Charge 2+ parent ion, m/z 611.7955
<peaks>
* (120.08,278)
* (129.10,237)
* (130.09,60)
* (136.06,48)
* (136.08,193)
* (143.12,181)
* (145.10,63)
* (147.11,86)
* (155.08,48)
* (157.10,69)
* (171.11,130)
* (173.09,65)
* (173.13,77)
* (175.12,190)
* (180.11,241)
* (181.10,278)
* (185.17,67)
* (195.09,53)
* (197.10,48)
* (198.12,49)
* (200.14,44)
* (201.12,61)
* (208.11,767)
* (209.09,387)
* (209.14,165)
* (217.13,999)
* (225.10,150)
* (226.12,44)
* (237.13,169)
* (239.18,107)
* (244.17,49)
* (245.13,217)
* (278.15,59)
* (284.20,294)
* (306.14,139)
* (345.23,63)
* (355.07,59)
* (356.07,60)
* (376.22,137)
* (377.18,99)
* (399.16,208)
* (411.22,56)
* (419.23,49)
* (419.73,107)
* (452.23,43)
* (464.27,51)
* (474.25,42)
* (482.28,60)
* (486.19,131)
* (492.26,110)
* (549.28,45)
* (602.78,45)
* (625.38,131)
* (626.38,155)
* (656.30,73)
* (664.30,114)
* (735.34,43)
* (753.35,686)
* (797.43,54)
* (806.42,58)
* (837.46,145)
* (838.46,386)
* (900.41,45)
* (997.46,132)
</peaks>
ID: QPPFPGLSHGDA [0.99]
Molecular formula: C55H79N15O17; Theoretical neutral mass: 1221.5778 Da; Explained intensity: 34%; Backbone bonds with an ion: 6 of 11; Protein's organism: Mus musculus; Measured neutral mass: 1221.576 Da; Cleavage: one end was not made by the enzyme; Residues the ladder does not order: Q1-P2, G6-L7, H9-A12
Fragment ions: 208.11 = b2-H2O, 753.35 = y8, 209.09 = b2-NH3, 120.08 = F immonium, 399.16 = y4, 306.14 = b3-NH3, 486.19 = y5, 492.26 = internal PGLSH, 377.18 = y8++, 656.30 = y7, 806.42 = b8-H2O, 198.12 = a2, 900.41 = y9, 549.28 = b5-H2O, 226.12 = b2, 735.34 = y8-H2O, 452.23 = b4-H2O

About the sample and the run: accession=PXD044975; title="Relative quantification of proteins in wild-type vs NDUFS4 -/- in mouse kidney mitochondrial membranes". The sample under study is from Mus musculus. Conditions of this sample: material: kidney mitochondrial membranes; genotype: wild type; health: healthy; time: age 4-5 weeks. Enzyme: trypsin. Measured on Q Exactive HF (HCD).